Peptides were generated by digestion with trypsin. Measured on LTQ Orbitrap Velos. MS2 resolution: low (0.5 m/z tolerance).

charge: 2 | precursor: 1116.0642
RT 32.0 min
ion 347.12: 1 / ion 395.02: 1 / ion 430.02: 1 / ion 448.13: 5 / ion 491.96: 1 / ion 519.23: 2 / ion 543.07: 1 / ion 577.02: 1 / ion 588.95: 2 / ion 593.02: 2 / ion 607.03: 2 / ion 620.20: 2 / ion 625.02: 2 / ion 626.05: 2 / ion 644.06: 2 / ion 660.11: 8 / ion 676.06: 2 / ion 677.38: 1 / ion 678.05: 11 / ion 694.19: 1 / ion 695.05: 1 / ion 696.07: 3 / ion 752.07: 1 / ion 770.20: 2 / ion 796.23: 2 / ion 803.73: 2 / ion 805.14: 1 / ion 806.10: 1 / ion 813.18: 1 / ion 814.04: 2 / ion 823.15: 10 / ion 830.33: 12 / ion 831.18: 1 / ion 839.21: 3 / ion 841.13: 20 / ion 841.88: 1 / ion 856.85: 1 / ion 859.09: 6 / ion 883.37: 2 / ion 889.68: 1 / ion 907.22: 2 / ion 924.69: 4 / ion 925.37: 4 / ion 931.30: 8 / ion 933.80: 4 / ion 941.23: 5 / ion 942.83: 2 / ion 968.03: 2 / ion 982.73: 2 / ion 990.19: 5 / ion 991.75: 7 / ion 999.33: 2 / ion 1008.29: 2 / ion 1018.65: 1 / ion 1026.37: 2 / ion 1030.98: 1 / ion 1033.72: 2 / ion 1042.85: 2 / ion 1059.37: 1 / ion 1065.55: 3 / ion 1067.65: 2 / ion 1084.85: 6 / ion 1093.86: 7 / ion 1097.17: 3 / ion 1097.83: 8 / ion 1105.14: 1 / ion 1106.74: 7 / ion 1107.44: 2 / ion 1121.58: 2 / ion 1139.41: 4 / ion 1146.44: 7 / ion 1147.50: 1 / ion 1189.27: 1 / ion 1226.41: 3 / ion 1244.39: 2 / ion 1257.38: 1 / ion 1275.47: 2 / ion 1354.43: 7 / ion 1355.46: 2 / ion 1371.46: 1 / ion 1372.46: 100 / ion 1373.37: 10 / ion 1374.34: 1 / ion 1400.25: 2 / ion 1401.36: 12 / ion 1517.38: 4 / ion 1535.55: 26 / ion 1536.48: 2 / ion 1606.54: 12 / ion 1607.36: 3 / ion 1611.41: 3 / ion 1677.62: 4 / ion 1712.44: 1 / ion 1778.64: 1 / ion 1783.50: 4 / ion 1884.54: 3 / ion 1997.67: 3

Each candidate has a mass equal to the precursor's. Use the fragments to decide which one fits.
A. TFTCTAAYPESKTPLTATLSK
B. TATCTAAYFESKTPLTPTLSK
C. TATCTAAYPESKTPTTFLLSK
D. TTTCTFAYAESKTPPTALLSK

A. Matched b and y ions per candidate: 34 for A, 17 for B, 14 for C and 9 for D.

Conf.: 99%
Annotated peaks: y4 at 448.13; y5 at 519.23; y8 at 830.33; y9 at 931.30; y11 at 1146.44; y13 at 1372.46; y14 at 1535.55; y15 at 1606.54; y15^2 at 803.73; y16 at 1677.62; y16^2 at 839.21; y18^2 at 941.23; y19^2 at 991.75; y20^2 at 1065.55; b7 at 696.07; b8 at 859.09; b13 at 1401.36; b15 at 1611.41; b17 at 1783.50; b18 at 1884.54; b19 at 1997.67; y13-18 at 1354.43; b7-18 at 678.05; b8-18 at 841.13; prec-18^2 at 1106.74; y11 13C at 1147.50; y13 13C at 1373.37; y14 13C at 1536.48; y15 13C at 1607.36